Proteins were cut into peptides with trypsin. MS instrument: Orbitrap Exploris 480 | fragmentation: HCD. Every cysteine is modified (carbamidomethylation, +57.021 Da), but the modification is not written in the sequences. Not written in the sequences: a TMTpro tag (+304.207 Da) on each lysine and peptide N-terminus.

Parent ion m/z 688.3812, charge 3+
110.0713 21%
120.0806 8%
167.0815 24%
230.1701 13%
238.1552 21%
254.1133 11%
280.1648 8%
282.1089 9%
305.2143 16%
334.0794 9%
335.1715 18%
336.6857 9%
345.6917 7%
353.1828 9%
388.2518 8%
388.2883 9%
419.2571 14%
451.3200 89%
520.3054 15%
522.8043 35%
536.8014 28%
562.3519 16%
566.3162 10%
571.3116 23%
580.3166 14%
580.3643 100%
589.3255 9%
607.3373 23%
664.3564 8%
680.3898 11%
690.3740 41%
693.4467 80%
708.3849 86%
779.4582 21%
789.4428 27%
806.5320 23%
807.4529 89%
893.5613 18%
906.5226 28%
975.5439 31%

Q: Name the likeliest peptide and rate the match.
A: {"NTSTVVS[Phospho]PSLLEK": "99%"}

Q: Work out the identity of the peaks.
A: 451.3200 = y1+ | 580.3643 = y2+ | 693.4467 = y3+ | 806.5320 = y4+ | 893.5613 = y5+ | 419.2571 = b1+ | 520.3054 = b2+ | 607.3373 = b3+ | 708.3849 = b4+ | 807.4529 = b5+ | 906.5226 = b6+ | 562.3519 = y2-H2O+ | 589.3255 = b3-H2O+ | 690.3740 = b4-H2O+ | 789.4428 = b5-H2O+ | 975.5439 = b7-H3PO4+ | 680.3898 = a4+ | 779.4582 = a5+ | 305.2143 = cleaved tag

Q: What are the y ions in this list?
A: y1, y2, y3, y4 and y5.

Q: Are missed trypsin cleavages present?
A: Zero missed sites.

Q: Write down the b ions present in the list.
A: b1, b2, b3, b4, b5 and b6.

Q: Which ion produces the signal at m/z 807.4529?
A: Identity of m/z 807.4529: b5+ - the first 5 residues (NTSTV), charge 1+.